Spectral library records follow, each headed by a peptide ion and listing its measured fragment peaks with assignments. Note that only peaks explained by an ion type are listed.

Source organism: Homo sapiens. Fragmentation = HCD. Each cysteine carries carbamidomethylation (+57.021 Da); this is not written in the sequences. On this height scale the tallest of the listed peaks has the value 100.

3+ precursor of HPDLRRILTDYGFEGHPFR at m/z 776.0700
(175.119,23) <y1>
(185.092,4) <int. PD-CO>
(197.129,5) <int. LT-H2O>
(199.181,27) <int. IL-CO>
(213.088,4) <int. PD>
(215.139,4) <int. LT>
(217.082,3) <int. TD>
(227.176,12) <int. IL>
(235.119,14) <b2>
(326.171,4) <int. PDL>
(419.241,23) <y3>
(555.261,4) <y9++>
(613.325,22) <y5>
(663.290,4) <y11++>
(742.370,15) <y6>
(871.503,100) <b7-NH3>
(889.428,4) <y7>
(946.455,38) <y8>
(984.586,22) <b8-NH3>
(1109.509,20) <y9>
(1224.539,17) <y10>
(1308.576,4) <y11-NH3>
(1325.596,30) <y11>
(1438.672,4) <y12>
Estimated confidence: confident